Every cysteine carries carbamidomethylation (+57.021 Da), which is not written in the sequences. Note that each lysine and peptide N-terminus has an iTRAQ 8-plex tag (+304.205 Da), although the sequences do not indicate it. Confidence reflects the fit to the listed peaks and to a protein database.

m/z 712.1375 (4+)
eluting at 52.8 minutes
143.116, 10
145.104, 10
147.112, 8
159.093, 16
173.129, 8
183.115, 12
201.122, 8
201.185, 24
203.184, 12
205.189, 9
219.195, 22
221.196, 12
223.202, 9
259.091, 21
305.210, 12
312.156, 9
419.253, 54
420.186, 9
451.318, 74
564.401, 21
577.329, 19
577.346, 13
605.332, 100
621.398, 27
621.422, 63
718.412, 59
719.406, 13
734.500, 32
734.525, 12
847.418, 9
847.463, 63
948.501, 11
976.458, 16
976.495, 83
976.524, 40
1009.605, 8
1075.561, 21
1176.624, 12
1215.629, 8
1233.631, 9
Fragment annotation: 451.318 (y_1), 564.401 (y_2), 621.422 (y_3), 734.500 (y_4), 419.253 (b_1), 605.332 (b_2), 718.412 (b_3), 847.463 (b_4), 976.495 (b_5), 1075.561 (b_6), 1176.624 (b_7), 1233.631 (b_8), 1215.629 (b_8-18), 577.346 (a_2), 948.501 (a_5), 173.129 (internal VT-28), 201.122 (internal VT), 259.091 (internal EE), 420.186 (internal GTNF), 159.093 (immonium W), 305.210 (intact tag)
Sequence: NWIEEVTGMSIGTNFQLGLK (99%)
PTMs: only the fixed ones | Elemental formula: C114[13C]14H205N31[15N]2O37S | Theoretical neutral mass: 2844.5305 Da | Mass error: -3.4 ppm | Explained intensity: 71% | Bonds covered: 12 of 19 | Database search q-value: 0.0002 | Organism: Felis catus

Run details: Sample origin: Felis catus. The sample: time: 7 days post-infection. The proteins had been digested by trypsin. MS used: TripleTOF 5600.